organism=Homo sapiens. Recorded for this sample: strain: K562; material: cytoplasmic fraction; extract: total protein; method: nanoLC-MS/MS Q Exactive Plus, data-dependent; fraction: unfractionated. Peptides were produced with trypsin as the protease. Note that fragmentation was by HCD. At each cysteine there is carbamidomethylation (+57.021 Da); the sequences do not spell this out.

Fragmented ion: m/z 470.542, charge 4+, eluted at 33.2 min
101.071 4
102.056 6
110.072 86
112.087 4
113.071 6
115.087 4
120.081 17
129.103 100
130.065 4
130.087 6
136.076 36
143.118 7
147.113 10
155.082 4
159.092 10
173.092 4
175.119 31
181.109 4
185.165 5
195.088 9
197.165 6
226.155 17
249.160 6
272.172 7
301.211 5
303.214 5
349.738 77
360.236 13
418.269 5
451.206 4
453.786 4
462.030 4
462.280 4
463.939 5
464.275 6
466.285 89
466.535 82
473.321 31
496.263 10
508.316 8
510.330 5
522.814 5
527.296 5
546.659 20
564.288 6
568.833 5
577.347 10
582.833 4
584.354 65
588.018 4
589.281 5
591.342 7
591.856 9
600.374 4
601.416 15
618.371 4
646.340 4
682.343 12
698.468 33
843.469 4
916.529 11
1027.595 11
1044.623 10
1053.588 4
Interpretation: KLDRLAYIAHPKLGKR, probability 0.99
Theoretical neutral mass: 1878.1316 Da; Intensity explained: 68%; Protein: Large ribosomal subunit protein eL29 (RPL29, P47914); Residues: 92-107; Precursor neutral mass: 1878.139 Da
Annotation: H immonium 110.07; R-NH3 immonium 112.09; Y immonium 136.08; y1+ 175.12; internal PK 226.16; y5++ 301.21; y2+ 303.21; y6++ 349.74; y3+ 360.24; y7++ 418.27; y8++ 453.79; precursor-NH3++++ 466.29; precursor-NH3++++ 13C 466.54; y4+ 473.32; y13+++ 508.32; y9++ 510.33; b9++ 522.81; y14+++ 546.66; b10-NH3++ 582.83; y15+++ 584.35; b10++ 591.34; y10++ 591.86; y5+ 601.42; y6+ 698.47; b7-NH3+ 843.47; b9-NH3+ 1027.60; b9+ 1044.62